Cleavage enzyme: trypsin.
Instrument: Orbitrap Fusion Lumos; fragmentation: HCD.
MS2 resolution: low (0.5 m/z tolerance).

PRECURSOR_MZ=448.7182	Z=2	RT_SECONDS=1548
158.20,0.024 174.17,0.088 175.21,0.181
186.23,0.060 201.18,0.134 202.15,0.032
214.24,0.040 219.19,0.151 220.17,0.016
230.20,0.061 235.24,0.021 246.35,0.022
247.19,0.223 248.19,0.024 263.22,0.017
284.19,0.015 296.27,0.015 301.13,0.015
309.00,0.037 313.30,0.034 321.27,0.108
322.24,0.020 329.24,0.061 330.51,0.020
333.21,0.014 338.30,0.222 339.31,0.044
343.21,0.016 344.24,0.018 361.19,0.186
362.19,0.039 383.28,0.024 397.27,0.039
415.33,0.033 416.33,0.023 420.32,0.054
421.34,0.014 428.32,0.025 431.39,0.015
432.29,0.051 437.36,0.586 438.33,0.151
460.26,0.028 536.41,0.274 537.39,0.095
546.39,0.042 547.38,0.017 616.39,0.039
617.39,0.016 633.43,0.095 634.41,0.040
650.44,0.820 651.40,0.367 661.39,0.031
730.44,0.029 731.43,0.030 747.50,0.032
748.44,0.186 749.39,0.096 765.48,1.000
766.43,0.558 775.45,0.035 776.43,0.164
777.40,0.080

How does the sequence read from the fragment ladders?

Precursor at m/z 448.7182 and 2+, hence neutral mass 895.422 Da.

In the y series, reading runs from the C-terminus and begins at water plus a proton (19.018):
y1 175.21: +156.19 = R
y2 338.30: +163.09 = Y
y3 437.36: +99.06 = V
y4 536.41: +99.05 = V
y5 650.44: +114.03 = N
y6 765.48: +115.04 = D
Mass difference, last y ion to MH+: 130.95 = M

b series, read from the N-terminus, beginning at a proton (1.007):
b2 247.19: +246.18 = possibly D + M, or F + V, or M(+15.99) + V (order not shown)
b3 361.19: +114.00 = N
b4 460.26: +99.07 = V
Between the last b ion and the whole peptide (MH+ - H2O): 418.16 = an unresolved gap

The peptide that matches is MDNVVYR, with a calculated mass of 895.422 Da.

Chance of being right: 0.99
Fragment annotation:
765.48  y(6)
650.44  y(5)
437.36  y(3)
766.43  y(6) isotope
651.40  y(5) isotope
536.41  y(4)
247.19  b(2)
338.30  y(2)
748.44  y(6)-NH3
361.19  b(3)
175.21  y(1)
438.33  y(3) isotope
219.19  a(2)
321.27  y(2)-NH3
749.39  y(6)-NH3 isotope
537.39  y(4) isotope
633.43  y(5)-NH3
420.32  y(3)-NH3
432.29  a(4)
634.41  y(5)-NH3 isotope
362.19  b(3) isotope
747.50  y(6)-H2O
460.26  b(4)
383.28  y(6)^2
158.20  y(1)-NH3
343.21  b(3)-H2O
333.21  a(3)
421.34  y(3)-NH3 isotope